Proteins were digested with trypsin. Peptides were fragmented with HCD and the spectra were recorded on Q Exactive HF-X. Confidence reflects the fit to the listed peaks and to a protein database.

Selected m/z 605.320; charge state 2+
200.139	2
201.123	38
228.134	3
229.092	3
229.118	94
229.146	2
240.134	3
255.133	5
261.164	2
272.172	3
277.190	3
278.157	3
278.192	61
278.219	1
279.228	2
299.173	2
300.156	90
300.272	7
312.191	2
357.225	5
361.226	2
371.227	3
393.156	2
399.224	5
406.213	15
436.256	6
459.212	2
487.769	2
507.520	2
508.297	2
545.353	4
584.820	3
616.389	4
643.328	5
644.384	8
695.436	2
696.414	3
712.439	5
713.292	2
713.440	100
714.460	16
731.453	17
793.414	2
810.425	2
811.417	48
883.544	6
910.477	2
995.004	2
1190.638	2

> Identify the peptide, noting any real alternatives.
DLAVPAALT(+79.97)PR(+6.02)
Certainty: 0.99
Runners-up: -

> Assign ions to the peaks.
  201.12 a(2)
  229.12 b(2)
  240.13 internal-PAA
  261.16 y(2)-NH3
  278.19 y(2)
  300.16 b(3)
  357.23 y(7)-H3PO4^2
  361.23 y(3)-H3PO4
  371.23 a(4)
  399.22 b(4)
  406.21 y(7)^2
  545.35 y(5)-H3PO4
  616.39 y(6)-H3PO4
  643.33 y(5)
  713.44 y(7)-H3PO4
  793.41 y(7)-H2O
  811.42 y(7)
  883.54 y(9)-H3PO4

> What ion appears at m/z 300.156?
That's b(3) at m/z 300.156, in other words the first 3 residues (DLA), charge 1+.